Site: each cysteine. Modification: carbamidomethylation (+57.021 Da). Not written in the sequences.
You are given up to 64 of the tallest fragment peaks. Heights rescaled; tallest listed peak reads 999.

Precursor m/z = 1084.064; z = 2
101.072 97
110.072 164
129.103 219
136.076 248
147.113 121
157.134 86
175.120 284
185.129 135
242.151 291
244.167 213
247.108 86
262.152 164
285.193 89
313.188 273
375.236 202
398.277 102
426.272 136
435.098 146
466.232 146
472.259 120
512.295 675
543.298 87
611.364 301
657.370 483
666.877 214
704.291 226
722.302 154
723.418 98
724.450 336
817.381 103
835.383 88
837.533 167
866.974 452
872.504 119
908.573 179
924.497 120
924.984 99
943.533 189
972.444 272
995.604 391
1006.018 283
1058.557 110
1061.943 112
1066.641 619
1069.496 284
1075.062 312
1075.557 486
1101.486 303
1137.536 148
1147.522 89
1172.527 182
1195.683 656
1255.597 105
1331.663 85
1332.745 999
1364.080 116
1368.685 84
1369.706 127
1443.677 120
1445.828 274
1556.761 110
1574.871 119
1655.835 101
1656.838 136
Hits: {"GVYDGTEIHEASAILVHLSR": 0.99}
Monoisotopic mass: 2166.1069 Da
Bond coverage: 16 of 19
From protein: Glutamine amidotransferase-like class 1 domain-containing protein 3, mitochondrial (GATD3, P0DPI2)
Protein's organism: Homo sapiens
Order taken from the database: G1-V2, Y3-D4, G5-T6
Fragment matches:
- 1332.745: y12
- 512.295: y4
- 1195.683: y11
- 1066.641: y10
- 1075.557: precursor-NH3^2+
- 866.974: y16^2+
- 995.604: y9
- 724.450: y6
- 1075.062: precursor-H2O^2+
- 1101.486: b10
- 611.364: y5
- 175.120: y1
- 1006.018: y18^2+
- 1445.828: y13
- 972.444: b9
- 136.076: immonium Y
- 704.291: b7-H2O
- 129.103: a2
- 666.877: y12^2+
- 375.236: y3
- 1172.527: b11
- 908.573: y8
- 837.533: y7
- 262.152: y2
- 110.072: immonium H
- 722.302: b7
- 1656.838: b16 iso1
- 185.129: int AI
- 1443.677: b14
- 1574.871: y14
- 1556.761: b15
- 817.381: b8-H2O
- 1655.835: b16
- 723.418: y13^2+
- 835.383: b8
- 157.134: int AI-CO

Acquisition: The analysed material came from Homo sapiens. Conditions of this sample: material: kidney tissue; method: LC-MS/MS, Q Exactive HF. Fragment ions were generated by HCD.